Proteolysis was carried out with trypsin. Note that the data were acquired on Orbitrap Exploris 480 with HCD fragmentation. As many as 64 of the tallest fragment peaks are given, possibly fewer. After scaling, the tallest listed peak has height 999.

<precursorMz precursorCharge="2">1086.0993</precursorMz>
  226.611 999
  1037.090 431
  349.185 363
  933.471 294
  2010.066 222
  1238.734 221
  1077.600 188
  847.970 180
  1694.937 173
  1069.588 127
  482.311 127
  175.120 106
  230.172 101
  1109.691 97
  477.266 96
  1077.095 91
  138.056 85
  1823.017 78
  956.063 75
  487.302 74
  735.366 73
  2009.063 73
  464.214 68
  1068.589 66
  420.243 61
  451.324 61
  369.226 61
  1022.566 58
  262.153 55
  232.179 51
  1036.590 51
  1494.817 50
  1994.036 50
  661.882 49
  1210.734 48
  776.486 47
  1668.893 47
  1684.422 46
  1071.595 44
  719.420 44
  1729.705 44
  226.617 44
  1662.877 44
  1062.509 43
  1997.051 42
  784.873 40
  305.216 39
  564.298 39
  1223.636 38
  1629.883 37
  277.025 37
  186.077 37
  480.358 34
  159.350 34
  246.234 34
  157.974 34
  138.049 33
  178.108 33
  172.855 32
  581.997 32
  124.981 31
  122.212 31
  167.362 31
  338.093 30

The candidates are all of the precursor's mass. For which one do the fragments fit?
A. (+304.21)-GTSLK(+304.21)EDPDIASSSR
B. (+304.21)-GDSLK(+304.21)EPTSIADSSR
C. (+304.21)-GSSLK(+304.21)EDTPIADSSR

(+304.21)-GDSLK(+304.21)EPTSIADSSR (B). Matched fragment ions of the b and y series: 6 for A, 15 for B and 7 for C.

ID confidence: firm
Fragment assignments: 175.120 y1; 262.153 y2; 349.185 y3; 464.214 y4; 735.366 y7; 933.471 y9; 1062.509 y10; 1494.817 y11; 1694.937 y13; 847.970 y13++; 477.266 b2; 564.298 b3; 1109.691 b5; 1238.734 b6; 1823.017 b12; 1210.734 a6; 1077.095 parent-H2O++; 305.216 cleaved tag; 1077.600 parent-H2O++ isotope